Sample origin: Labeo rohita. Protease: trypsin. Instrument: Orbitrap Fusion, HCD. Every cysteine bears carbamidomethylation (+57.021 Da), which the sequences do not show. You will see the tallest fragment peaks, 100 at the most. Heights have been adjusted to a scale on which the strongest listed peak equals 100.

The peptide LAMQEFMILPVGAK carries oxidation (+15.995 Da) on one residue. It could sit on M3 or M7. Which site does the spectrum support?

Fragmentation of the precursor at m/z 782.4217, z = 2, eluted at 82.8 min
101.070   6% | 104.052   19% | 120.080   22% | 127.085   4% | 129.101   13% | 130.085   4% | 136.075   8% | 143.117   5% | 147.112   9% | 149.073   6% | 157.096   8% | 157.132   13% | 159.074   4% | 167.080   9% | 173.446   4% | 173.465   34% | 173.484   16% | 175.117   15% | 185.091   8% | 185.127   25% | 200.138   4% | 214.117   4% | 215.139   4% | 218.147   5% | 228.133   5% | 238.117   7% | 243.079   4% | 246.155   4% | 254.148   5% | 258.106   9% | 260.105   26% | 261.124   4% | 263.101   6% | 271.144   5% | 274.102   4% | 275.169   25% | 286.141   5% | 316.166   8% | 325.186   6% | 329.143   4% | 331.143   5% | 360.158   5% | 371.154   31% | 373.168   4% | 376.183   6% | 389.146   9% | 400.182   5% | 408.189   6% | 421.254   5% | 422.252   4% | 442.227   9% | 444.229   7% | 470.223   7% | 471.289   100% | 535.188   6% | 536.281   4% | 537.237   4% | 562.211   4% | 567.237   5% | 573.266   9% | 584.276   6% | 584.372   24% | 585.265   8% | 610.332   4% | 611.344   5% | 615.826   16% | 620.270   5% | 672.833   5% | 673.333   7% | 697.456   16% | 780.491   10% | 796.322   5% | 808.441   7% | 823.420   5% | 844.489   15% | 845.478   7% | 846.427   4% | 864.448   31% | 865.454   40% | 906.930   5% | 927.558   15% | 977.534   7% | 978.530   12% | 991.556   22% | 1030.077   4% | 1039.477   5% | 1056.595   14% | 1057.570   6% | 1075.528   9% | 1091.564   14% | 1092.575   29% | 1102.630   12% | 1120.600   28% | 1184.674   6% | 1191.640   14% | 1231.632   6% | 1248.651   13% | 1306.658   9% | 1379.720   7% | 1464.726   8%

Localized to M7: LAMQEFM(ox)ILPVGAK. Modification at M7 explains y8 at 844.489, y9 at 991.556 and y10 at 1120.600; modification at M3 does not.

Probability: 99%
Annotated peaks:
Imm-Q: 101.07
Imm-M: 104.05
Imm-F: 120.08
y1-H2O: 129.10
y1-NH3: 130.09
y1: 147.11
a2: 157.13
b2: 185.13
y2-H2O: 200.14
y2: 218.15
internal VGA: 228.13
internal PVG: 254.15
y3: 275.17
b3: 316.17
internal PVGA: 325.19
internal AMQ: 331.14
internal MQE: 389.15
internal FM(ox)I: 408.19
b4: 444.23
y5: 471.29
internal EFM(ox)I: 537.24
b5: 573.27
y6: 584.37
y11-H2O++: 615.83
y7: 697.46
y8-CH4SO: 780.49
y8: 844.49
y9-CH4SO: 927.56
y9: 991.56
y10-CH4SO: 1056.60
b9-H2O: 1075.53
y10: 1120.60
y11-NH3: 1231.63
y11: 1248.65